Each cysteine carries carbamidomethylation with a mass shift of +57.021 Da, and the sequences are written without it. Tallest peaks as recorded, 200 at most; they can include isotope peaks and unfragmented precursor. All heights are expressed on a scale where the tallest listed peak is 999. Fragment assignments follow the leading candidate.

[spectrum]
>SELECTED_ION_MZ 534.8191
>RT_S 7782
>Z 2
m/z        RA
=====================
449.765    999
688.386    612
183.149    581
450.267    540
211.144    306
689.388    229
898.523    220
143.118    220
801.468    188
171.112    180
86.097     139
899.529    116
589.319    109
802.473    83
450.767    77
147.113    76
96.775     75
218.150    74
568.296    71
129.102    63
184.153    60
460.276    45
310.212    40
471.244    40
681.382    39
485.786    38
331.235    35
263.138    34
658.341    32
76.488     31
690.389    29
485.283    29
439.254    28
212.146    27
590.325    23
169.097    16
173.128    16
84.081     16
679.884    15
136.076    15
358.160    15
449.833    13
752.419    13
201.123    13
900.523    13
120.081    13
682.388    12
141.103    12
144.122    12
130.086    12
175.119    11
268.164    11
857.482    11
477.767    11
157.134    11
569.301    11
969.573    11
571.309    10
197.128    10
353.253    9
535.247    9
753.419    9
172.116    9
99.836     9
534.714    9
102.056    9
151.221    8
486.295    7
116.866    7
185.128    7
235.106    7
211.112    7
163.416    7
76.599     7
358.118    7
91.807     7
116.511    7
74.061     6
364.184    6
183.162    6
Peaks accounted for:
449.765 y(8)(2+)
688.386 y(6)
183.149 int(PI-CO)
450.267 y(8)(2+) iso1
211.144 int(PI)
689.388 y(6) iso1
898.523 y(8)
143.118 a(2)
801.468 y(7)
171.112 b(2)
86.097 immonium L/I
899.529 y(8) iso1
589.319 y(5)
802.473 y(7) iso1
450.767 y(8)(2+) iso2
147.113 y(1)
218.150 y(2)
568.296 int(PIVEE)
129.102 y(1)-H2O
184.153 int(PI-CO) iso1
460.276 y(4)
310.212 int(PIV)
471.244 int(IVEE)
681.382 int(PIVEEI)
331.235 y(3)
690.389 y(6) iso2
485.283 y(9)(2+)
439.254 int(PIVE)
212.146 int(PI) iso1
590.325 y(5) iso1
169.097 int(AP)
84.081 immonium K-NH3
358.160 int(VEE)
201.123 y(2)-NH3
682.388 int(PIVEEI) iso1
141.103 int(AP-CO)
144.122 a(2) iso1
130.086 y(1)-NH3
268.164 b(3)
157.134 int(IA-CO)
569.301 int(PIVEE) iso1
571.309 y(5)-H2O
172.116 b(2) iso1
102.056 immonium E
185.128 int(IA)
Proposed peptides:
- VAPIVEEIAK: confident, 99%
Molecular formula: C49H85N11O15
Precursor mass error: +0.9 ppm
Cleavages seen: 9 of 9
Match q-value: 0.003
Termini: one end was not made by the enzyme
Order not shown by the fragments: none

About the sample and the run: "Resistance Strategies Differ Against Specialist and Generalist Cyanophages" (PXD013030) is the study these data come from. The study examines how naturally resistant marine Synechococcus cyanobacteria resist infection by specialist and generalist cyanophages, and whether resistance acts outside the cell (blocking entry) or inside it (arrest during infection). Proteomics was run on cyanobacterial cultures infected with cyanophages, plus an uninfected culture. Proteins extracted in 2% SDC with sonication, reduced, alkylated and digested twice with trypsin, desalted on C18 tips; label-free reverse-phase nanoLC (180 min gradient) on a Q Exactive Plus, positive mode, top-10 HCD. Experimental condition: organism: Synechococcus; treatment: cyanophage infection. Digestion: trypsin. Fragmentation used: HCD.